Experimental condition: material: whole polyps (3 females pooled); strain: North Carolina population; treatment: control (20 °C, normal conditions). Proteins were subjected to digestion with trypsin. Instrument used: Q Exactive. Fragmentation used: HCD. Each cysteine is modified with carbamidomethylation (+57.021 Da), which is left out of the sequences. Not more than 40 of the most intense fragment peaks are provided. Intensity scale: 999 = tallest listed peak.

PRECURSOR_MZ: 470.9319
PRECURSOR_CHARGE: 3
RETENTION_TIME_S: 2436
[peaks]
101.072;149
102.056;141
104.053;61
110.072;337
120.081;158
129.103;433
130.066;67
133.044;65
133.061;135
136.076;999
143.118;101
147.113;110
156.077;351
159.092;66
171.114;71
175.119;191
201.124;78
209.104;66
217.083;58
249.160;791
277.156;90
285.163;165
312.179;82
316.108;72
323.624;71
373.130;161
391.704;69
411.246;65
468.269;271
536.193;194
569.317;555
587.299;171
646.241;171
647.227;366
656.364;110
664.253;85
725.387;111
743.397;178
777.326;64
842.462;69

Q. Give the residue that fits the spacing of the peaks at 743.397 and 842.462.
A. The interval measures 99.065 and matches valine (V), residue mass 99.068.

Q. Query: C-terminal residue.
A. Arginine, i.e. R.

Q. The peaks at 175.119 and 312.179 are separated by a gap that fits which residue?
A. Observed difference: 137.060. Matching residue: histidine (H). Residue mass: 137.059.

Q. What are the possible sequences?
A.
1. KGIVEESVTGVHR, confident

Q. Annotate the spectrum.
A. 569.32 [y5]; 110.07 [imm(H)]; 468.27 [y4]; 175.12 [y1]; 743.40 [b7]; 285.16 [y5^2]; 102.06 [imm(E)]; 725.39 [b7-H2O]; 656.36 [b6]; 312.18 [y2]; 842.46 [b8]; 411.25 [y3]

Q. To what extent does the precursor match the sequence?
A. The error is +7.9 ppm relative to the theoretical m/z of 470.9282.